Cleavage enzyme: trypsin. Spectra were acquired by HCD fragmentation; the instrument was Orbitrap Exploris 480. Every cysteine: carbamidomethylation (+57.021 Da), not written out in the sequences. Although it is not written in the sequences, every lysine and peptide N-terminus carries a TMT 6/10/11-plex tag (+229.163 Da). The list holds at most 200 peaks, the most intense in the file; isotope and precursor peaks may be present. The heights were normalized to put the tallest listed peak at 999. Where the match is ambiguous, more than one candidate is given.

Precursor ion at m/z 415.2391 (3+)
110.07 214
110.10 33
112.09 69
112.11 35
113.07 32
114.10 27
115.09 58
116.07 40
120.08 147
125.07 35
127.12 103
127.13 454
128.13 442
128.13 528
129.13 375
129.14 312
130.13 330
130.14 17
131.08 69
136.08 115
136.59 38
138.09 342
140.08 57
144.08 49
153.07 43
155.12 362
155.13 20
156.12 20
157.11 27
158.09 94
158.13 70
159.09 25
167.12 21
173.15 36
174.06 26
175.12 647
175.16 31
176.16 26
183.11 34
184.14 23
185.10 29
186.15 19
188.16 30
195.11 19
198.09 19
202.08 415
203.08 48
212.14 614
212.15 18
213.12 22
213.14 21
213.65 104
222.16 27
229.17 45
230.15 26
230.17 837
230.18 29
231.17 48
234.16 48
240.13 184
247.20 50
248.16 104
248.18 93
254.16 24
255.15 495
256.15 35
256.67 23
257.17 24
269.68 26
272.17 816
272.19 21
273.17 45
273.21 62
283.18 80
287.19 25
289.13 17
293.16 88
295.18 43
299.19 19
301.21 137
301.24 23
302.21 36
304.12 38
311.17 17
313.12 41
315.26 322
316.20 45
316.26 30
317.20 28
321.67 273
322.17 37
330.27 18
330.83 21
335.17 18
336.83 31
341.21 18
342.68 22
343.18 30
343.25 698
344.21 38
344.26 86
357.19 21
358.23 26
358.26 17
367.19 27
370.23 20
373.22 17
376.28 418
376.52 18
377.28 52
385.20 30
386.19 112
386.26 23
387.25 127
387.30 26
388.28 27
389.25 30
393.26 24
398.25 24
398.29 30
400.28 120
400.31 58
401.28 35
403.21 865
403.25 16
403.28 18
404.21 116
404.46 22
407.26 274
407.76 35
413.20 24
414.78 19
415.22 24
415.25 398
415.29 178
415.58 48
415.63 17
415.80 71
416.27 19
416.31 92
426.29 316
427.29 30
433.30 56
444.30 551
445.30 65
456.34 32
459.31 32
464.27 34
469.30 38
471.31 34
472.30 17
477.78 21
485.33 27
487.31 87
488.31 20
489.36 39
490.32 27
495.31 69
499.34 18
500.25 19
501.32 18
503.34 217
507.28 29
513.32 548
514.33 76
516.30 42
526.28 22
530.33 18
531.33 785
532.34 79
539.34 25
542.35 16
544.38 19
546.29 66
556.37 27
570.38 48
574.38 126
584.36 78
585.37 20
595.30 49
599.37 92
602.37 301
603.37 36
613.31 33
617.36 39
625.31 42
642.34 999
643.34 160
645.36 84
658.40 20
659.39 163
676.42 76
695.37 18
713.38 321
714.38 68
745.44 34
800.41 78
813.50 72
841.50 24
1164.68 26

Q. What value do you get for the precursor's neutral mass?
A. 1242.695 Da, from (m/z − 1.00728) × 3.

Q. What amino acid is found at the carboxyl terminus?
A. Arginine (R)

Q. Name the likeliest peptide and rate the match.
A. ITSAGS[-18.0106]IMPR
Estimated confidence: 0.90

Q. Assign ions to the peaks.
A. [(112.09, "imm(R-17)"), (127.12, "tag reporter"), (127.13, "tag reporter"), (128.13, "tag reporter"), (128.13, "tag reporter"), (129.13, "tag reporter"), (129.14, "tag reporter"), (130.13, "tag reporter"), (130.14, "tag reporter"), (136.59, "y2(2+)"), (155.12, "int. S[-18.0106]I-28"), (156.12, "int. S[-18.0106]I-28+i"), (157.11, "y1-18"), (158.09, "y1-17"), (175.12, "y1"), (183.11, "int. S[-18.0106]I"), (198.09, "int. AGS[-18.0106]"), (230.17, "tag ion"), (231.17, "tag ion+i"), (240.13, "int. GS[-18.0106]I"), (254.16, "y2-18"), (255.15, "y2-17"), (256.15, "y2-17+i"), (272.17, "y2"), (273.17, "y2+i"), (293.16, "y5(2+)"), (311.17, "int. AGS[-18.0106]I"), (315.26, "a1"), (316.26, "a1+i"), (321.67, "y6(2+)"), (322.17, "y6(2+)+i"), (343.25, "b1"), (344.26, "b1+i"), (357.19, "y7(2+)"), (385.20, "y3-18"), (386.19, "y3-17"), (403.21, "y3"), (404.21, "y3+i"), (426.29, "b2-18"), (427.29, "b2-18+i"), (444.30, "b2"), (445.30, "b2+i"), (503.34, "a3"), (513.32, "b3-18"), (514.33, "b3-18+i"), (516.30, "y4"), (531.33, "b3"), (532.34, "b3+i"), (574.38, "a4"), (584.36, "b4-18"), (585.37, "b4-18+i"), (602.37, "b4"), (603.37, "b4+i"), (625.31, "y6-17"), (642.34, "y6"), (643.34, "y6+i"), (659.39, "b5"), (695.37, "y7-18"), (713.38, "y7"), (714.38, "y7+i"), (800.41, "y8"), (813.50, "a7"), (841.50, "b7")]

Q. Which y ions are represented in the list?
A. y1, y2, y3, y4, y5, y6, y7 and y8.

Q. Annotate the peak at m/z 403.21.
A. The signal at m/z 403.21 is annotated y3: the last 3 residues (MPR), charge 1+.

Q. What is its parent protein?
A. cytochrome-c oxidase (ccoN, A0AAD0YWJ4, Chryseobacterium indologenes), residues 643 to 652; number of other genes with the same peptide: 3.

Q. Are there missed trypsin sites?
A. None present.